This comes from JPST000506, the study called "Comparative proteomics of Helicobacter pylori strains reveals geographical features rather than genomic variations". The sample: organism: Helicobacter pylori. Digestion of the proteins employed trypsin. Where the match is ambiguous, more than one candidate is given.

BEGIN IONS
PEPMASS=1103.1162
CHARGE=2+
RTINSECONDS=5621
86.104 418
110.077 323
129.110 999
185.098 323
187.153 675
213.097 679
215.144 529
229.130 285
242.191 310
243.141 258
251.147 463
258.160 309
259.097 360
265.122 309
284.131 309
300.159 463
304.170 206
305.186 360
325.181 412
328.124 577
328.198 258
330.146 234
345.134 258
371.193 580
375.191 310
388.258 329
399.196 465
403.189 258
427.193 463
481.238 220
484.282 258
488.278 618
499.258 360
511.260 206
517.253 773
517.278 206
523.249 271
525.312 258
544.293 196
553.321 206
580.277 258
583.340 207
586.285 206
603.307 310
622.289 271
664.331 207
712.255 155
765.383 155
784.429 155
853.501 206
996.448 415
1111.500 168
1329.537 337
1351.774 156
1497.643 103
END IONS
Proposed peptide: ALADLVASISVVVNSQIHIQK 90%
Elemental formula: C98H169N27O30
Explained intensity: 11%
Measured neutral mass: 2204.218 Da
Stretches of unproven order: A1-D4, A7-I9, S10-N14, S15-I17, I19-K21
Assigned peaks:
| m/z | ion |
|---|---|
| 371.193 | b4 |
| 388.258 | y3 |
| 484.282 | b5 |
| 525.312 | y4 |
| 583.340 | b6 |
| 853.501 | y7 |
| 1351.774 | y12 |